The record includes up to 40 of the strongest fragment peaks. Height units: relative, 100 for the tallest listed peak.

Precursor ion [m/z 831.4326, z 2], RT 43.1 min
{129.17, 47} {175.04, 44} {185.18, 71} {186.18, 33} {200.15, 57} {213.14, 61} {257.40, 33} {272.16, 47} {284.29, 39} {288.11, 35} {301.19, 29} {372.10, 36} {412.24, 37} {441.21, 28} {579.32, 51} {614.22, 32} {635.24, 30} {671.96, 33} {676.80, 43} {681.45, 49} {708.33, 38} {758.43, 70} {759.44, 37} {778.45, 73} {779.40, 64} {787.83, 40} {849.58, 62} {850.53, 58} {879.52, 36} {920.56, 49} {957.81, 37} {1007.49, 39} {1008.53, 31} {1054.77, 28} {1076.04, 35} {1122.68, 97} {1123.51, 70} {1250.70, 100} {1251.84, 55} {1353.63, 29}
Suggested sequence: VLAQQDSAAAQQYIR 99%
Modifications: none
Molecular formula: C71H116N22O24
Intensity explained: 49%
Backbone bonds with an ion: 11 of 14
Taxon: Mus musculus
Observed mass: 1660.851 Da
Fragment ions: y1 175.04; a2 185.18; b2 213.14; b3 284.29; y2 288.11; b4 412.24; y4 579.32; y6 778.45; y7 849.58; y8 920.56; y9 1007.49; y9 iso1 1008.53; y10 1122.68; y10 iso1 1123.51; y11 1250.70; y11 iso1 1251.84

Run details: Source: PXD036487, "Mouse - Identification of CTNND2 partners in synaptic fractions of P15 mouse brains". The origin of the sample is Mus musculus. Digestion was done with trypsin. The instrument was Orbitrap Fusion, and the fragmentation method was HCD. Fragment m/z values are accurate only to about 0.5.